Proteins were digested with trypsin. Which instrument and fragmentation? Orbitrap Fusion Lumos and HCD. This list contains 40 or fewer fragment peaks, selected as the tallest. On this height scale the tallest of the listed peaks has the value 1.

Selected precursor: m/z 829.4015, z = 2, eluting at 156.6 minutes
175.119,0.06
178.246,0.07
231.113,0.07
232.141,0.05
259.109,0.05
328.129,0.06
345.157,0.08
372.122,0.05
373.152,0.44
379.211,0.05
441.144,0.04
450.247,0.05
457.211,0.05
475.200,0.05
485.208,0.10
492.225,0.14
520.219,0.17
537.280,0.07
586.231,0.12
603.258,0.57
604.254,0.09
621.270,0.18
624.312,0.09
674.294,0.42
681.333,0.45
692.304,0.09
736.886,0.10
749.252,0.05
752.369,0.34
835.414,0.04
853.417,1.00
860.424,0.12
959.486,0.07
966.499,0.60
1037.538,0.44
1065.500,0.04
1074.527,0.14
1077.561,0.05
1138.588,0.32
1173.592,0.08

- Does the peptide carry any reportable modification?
  Yep: cyclisation to pyroglutamate on the N-terminus.

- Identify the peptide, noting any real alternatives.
  [-17.0265]-QFNFTAITAGSSAFGR
Estimated confidence: 0.99

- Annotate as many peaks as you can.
  175.12  y1
231.11  a2
232.14  y2
259.11  b2
345.16  a3
373.15  b3
379.21  y3
450.25  y4
492.23  a4
520.22  b4
537.28  y5
603.26  b5-H2O
621.27  b5
624.31  y6
674.29  b6-H2O
681.33  y7
692.30  b6
752.37  y8
835.41  y9-H2O
853.42  y9
966.50  y10
1037.54  y11
1138.59  y12

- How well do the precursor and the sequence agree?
  The theoretical m/z is 829.4021, which gives an error of -0.7 ppm.

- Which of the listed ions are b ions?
  b2, b3, b4, b5 and b6.

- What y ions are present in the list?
  y1, y2, y3, y4, y5, y6, y7, y8, y9, y10, y11 and y12.